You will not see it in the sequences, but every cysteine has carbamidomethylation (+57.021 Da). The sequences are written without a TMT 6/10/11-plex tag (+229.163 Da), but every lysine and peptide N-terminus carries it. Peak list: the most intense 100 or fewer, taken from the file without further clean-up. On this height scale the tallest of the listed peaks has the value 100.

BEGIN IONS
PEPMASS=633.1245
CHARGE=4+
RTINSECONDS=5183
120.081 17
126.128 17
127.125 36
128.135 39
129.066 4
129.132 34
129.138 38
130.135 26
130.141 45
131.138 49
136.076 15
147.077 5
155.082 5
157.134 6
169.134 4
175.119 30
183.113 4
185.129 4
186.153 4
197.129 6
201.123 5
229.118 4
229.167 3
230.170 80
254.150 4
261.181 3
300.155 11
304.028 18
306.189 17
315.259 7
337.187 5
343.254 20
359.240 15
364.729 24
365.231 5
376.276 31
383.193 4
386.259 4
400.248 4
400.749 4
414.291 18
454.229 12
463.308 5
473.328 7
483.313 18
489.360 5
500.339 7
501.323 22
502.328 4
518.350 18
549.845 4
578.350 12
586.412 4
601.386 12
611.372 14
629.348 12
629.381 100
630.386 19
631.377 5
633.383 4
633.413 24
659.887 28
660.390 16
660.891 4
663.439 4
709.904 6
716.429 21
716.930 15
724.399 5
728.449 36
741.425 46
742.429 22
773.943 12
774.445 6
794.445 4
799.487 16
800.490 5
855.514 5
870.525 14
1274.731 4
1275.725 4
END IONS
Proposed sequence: IASQVAALDLGYKPGVEAIR
Probability: 99%
Modified residues: only the fixed ones | Chemical formula: C109[13C]8H195N27[15N]2O32 | Bonds covered: 15 of 19 | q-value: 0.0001 | Protein: NADH-ubiquinone oxidoreductase 75 kDa subunit, mitochondrial (Ndufs1, Q91VD9) | Location: 519-538 | Taxon: Mus musculus | Observed mass: 2528.469 Da | Order not fixed by the main ion series: P14-E17, A18-I19
Assigned peaks:
ion	m/z
y1	175.119
y3	359.240
y7	741.425
y8^2	549.845
y9^2	631.377
y10^2	659.887
y11^2	716.429
y12^2	773.943
b1	343.254
b2	414.291
b3	501.323
b4	629.381
b5	728.449
b6	799.487
b7	870.525
y7-NH3	724.399
b3-H2O	483.313
b4-H2O	611.372
a1	315.259
a3	473.328
a4	601.386
int. PG	155.082
int. AL-CO	157.134
int. AL	185.129
int. LD-CO	201.123
int. LD	229.118
int. PGV	254.150
int. ALD	300.155
int. PGVE	383.193
int. PGVEA	454.229
int. GYK	578.350
imm. Y	136.076
cleaved tag	230.170
reporter	126.128
reporter	127.125
reporter	128.135
reporter	129.132
reporter	129.138
reporter	130.135
reporter	130.141
reporter	131.138
b3 13C	502.328
b4 13C	630.386
y10^2 13C	660.390
y10^2 13C2	660.891
y11^2 13C	716.930
y7 13C	742.429
y12^2 13C	774.445
b6 13C	800.490

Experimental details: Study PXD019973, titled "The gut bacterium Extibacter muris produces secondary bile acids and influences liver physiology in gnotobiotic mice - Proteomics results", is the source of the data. The analysed material came from Mus musculus. Sample conditions: material: liver. Enzyme used for proteolysis: trypsin. Instrument of acquisition: Q Exactive HF.